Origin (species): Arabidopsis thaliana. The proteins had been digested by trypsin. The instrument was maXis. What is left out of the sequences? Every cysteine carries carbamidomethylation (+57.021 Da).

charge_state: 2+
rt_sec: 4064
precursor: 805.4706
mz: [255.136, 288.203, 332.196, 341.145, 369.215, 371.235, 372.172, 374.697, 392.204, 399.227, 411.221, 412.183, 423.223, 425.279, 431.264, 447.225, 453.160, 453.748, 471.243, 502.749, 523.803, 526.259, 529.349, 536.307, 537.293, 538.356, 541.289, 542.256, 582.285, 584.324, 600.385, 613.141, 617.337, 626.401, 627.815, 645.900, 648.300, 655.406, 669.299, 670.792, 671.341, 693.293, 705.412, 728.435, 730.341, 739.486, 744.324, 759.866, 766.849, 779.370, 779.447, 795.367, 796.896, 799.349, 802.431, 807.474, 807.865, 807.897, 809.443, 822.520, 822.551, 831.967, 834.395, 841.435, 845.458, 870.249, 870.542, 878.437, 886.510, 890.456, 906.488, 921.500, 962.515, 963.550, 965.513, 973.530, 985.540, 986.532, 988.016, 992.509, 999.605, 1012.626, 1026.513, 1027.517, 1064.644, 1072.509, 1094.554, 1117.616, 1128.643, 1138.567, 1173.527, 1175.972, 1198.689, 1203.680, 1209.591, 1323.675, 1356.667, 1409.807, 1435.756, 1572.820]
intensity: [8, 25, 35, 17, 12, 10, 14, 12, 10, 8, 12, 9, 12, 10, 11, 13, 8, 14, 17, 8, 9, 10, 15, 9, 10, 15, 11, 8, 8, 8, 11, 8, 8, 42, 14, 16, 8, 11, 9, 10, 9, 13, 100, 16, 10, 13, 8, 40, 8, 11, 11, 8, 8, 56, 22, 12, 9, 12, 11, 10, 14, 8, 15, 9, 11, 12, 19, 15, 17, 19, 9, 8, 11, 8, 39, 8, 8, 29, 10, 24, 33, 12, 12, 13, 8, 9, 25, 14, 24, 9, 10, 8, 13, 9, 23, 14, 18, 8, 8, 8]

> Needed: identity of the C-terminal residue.
Arginine, written R.

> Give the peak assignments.
- y4, 529.349
- y5, 626.401
- y6, 739.486
- y7, 886.510
- y8, 999.605
- y9, 1128.643
- y12, 1409.807
- y12^2, 705.412
- b4, 369.215
- y3-NH3, 399.227
- y7-CH4SO, 822.520
- y9-CH4SO, 1064.644

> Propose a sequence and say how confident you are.
SLPAIELM[+15.9949]LPLLQR [0.99]

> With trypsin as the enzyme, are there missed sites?
None were missed.

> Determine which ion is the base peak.
The peak at m/z 705.412 comes from y12^2, that is, the last 12 residues (PAIELMLPLLQR), charge 2+.